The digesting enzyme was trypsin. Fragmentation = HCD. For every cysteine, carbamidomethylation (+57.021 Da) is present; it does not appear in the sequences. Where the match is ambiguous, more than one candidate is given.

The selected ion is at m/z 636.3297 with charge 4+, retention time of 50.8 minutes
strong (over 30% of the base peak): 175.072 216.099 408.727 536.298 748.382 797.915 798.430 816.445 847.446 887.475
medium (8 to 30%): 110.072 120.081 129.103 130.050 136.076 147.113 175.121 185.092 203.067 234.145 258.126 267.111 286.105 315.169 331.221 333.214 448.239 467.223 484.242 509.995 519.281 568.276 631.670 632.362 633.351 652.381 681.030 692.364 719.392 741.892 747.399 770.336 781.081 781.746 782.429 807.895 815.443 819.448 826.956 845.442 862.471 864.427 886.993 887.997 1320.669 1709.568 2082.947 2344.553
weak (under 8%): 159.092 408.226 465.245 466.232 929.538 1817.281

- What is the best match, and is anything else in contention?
  DSTTVHEPINKPFM(ox)LPSLADVSK - 99%

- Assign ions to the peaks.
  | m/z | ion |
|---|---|
| 110.072 | immonium H |
| 120.081 | immonium F |
| 129.103 | y1-H2O |
| 147.113 | y1 |
| 175.072 | a2 |
| 203.067 | b2 |
| 234.145 | y2 |
| 286.105 | b3-H2O |
| 333.214 | y3 |
| 408.727 | y8++ |
| 448.239 | y4 |
| 467.223 | TVHE internal |
| 484.242 | PSLAD internal |
| 519.281 | y5 |
| 632.362 | y6 |
| 719.392 | y7 |
| 770.336 | b7 |
| 798.430 | y8-H2O |
| 816.445 | y8 |
| 886.993 | y16++ |
| 929.538 | y9 |
| 1320.669 | y12 |

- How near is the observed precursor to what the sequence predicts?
  m/z (calc) = 636.3269; error = +4.4 ppm.